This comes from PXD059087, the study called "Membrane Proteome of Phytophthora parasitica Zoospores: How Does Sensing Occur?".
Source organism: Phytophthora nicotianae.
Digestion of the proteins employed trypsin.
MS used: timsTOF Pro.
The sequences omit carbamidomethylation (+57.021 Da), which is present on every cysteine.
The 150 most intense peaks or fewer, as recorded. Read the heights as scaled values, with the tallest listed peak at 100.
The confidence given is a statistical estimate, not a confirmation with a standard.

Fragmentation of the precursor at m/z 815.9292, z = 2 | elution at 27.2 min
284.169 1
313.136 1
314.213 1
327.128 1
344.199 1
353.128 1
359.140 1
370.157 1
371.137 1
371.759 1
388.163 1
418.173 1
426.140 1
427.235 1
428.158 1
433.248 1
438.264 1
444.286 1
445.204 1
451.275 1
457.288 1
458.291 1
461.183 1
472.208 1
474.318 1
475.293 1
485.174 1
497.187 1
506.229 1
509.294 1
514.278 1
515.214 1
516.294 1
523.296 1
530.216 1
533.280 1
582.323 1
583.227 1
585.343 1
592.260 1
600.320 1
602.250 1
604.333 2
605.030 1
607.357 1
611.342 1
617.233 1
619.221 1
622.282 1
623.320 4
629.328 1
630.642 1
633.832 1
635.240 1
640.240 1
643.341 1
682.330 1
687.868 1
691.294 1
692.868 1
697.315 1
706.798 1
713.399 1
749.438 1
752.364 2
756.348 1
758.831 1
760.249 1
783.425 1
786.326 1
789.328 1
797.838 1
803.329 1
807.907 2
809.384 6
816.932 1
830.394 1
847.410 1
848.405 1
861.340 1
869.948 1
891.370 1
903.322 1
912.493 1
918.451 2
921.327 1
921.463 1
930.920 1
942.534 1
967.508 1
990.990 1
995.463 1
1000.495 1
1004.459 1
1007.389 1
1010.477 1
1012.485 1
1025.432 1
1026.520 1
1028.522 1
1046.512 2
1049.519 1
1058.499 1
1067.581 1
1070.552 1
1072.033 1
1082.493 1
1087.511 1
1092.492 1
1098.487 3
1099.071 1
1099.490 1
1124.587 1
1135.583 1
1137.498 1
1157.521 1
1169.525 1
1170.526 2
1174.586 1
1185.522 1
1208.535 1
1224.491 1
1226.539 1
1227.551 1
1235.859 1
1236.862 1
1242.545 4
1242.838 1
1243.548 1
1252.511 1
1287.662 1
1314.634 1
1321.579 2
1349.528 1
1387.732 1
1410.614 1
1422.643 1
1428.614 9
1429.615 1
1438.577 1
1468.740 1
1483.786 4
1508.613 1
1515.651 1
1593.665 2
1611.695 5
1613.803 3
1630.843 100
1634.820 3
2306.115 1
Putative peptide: FPVLQQAQDATGVEK
Confidence: 0.90
Chemical formula: C72H115N19O24 | Calculated mass: 1629.8362 Da | Precursor mass error: +4.7 ppm | Intensity explained: 52% | Precursor neutral mass: 1629.844 Da | Order taken from the database: P2-V3, A10-K15
Annotated peaks:
mz,ion
604.333,y6
847.410,y8
918.451,y9
1046.512,y10
1174.586,y11
1287.662,y12
1483.786,y14
344.199,b3
457.288,b4
585.343,b5
713.399,b6
912.493,b8
830.394,y8-NH3
1028.522,y10-H2O
1630.843,parent